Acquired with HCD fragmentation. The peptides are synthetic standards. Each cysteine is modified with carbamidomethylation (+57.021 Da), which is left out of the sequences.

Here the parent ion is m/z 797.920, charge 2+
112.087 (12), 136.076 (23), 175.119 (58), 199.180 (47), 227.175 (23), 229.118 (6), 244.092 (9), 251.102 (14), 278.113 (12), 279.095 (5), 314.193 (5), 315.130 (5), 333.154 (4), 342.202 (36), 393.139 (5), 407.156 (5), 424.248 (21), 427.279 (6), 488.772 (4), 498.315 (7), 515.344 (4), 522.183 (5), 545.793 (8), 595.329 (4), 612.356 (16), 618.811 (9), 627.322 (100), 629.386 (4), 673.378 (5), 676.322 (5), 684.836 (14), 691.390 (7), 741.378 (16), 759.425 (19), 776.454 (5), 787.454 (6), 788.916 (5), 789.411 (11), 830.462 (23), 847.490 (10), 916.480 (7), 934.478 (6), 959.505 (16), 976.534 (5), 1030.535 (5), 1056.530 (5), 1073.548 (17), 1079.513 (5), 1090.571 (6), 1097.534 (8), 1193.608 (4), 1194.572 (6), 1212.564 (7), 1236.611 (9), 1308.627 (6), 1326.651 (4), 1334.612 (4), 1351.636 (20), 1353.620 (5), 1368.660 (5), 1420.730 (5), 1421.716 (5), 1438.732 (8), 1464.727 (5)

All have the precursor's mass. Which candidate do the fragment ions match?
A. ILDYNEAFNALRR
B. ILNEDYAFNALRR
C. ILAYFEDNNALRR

A

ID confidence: firm, 99%
Marked peaks:
112.087 → imm(R-NH3)
136.076 → imm(Y)
175.119 → y1
199.180 → a2
227.175 → b2
229.118 → int(LD)
244.092 → int(NE)
278.113 → int(YN)
314.193 → y2-NH3
315.130 → int(NEA)
333.154 → int(AFN)
342.202 → b3
393.139 → int(DYN)
407.156 → int(YNE)
424.248 → y7^2
427.279 → y3-NH3
488.772 → y8^2
498.315 → y4-NH3
515.344 → y4
522.183 → int(DYNE)
545.793 → y9^2
612.356 → y5-NH3
618.811 → y10-NH3^2
627.322 → y10^2
629.386 → y5
676.322 → y11-NH3^2
684.836 → y11^2
741.378 → y12^2
759.425 → y6-NH3
776.454 → y6
788.916 → prec-H2O^2
789.411 → prec-NH3^2
830.462 → y7-NH3
847.490 → y7
959.505 → y8-NH3
976.534 → y8
1073.548 → y9-NH3
1090.571 → y9
1236.611 → y10-NH3
1351.636 → y11-NH3
1368.660 → y11
1420.730 → b12
1464.727 → y12-NH3